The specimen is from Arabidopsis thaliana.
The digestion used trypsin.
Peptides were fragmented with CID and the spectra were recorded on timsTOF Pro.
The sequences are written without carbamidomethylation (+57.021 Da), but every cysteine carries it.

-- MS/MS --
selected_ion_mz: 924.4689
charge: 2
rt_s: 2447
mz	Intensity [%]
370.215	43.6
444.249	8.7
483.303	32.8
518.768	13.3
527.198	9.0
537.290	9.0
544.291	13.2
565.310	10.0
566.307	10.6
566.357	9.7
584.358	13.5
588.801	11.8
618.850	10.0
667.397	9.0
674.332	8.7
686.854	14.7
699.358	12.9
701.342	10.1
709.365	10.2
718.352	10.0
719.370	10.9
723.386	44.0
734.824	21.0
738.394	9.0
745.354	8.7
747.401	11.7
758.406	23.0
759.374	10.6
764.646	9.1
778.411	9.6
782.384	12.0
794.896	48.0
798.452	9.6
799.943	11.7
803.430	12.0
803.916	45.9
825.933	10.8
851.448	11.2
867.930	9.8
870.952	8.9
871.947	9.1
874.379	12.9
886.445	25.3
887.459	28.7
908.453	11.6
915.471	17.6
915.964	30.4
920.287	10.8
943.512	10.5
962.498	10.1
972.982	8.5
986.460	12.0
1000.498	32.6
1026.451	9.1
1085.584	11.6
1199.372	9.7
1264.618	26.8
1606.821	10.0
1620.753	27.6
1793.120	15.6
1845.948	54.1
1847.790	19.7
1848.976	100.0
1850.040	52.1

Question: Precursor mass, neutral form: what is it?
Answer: First m/z − 1.00728, then × 2: 1846.923 Da.

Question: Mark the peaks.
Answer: [(565.310, "y4"), (723.386, "y6"), (886.445, "y7"), (1000.498, "y8"), (1264.618, "y10"), (1606.821, "y13"), (803.916, "y13++"), (867.930, "y14++"), (370.215, "b3"), (483.303, "b4"), (962.498, "b8"), (674.332, "y11-H2O++"), (794.896, "y13-H2O++"), (915.471, "parent-H2O++"), (915.964, "parent-NH3++"), (444.249, "int(QLTT)")]

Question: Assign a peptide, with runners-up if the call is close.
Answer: {"IQQLTTYNYGTNRLY": "99%"}

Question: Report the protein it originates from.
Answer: 30-kDa cleavage and polyadenylation specificity factor 30 (CPSF30, A9LNK9), residues 155 to 169 (not unique: other genes encoding it, 2).